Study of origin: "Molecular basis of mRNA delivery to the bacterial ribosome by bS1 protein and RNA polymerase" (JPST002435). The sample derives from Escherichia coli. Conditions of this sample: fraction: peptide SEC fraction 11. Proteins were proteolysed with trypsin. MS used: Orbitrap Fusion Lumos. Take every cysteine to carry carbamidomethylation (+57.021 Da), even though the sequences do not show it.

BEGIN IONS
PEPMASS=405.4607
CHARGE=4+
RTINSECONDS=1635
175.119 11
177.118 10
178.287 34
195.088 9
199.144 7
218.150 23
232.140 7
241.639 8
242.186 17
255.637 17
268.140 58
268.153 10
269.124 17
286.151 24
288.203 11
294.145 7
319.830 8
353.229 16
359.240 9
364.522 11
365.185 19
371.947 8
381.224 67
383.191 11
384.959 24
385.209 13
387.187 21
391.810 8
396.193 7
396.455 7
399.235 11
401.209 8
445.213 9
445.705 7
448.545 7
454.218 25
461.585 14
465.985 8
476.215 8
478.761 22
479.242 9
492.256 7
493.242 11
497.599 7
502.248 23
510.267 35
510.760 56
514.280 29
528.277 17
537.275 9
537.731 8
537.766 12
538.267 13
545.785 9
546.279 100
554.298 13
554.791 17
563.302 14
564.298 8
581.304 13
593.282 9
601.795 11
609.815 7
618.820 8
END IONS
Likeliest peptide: ERLEALREEQM(+15.99)AK
Reliability: 99%
Molecular formula: C66H115N21O24S | Mass error: -0.5 ppm | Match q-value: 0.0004 | Organism: Escherichia coli
Ions assigned: y2 = 218.150 | y3 = 365.185 | y4 = 493.242 | y7 2+ = 454.218 | y8 2+ = 510.760 | y9 2+ = 546.279 | y9 3+ = 364.522 | b2 = 286.151 | b3 = 399.235 | b4 = 528.277 | y4-NH3 = 476.215 | y7-H2O 2+ = 445.213 | y7-NH3 2+ = 445.705 | y8-CH4SO 2+ = 478.761 | y8-NH3 2+ = 502.248 | y9-CH4SO 2+ = 514.280 | y9-H2O 2+ = 537.275 | y9-NH3 2+ = 537.766 | y10-H2O 2+ = 601.795 | b2-H2O = 268.140 | b2-NH3 = 269.124 | b3-H2O = 381.224 | b4-H2O = 510.267 | b4-H2O 2+ = 255.637 | b5-H2O = 581.304 | b9-H2O 2+ = 554.791 | b10-H2O 2+ = 618.820 | y9-NH3 2+ isotope = 538.267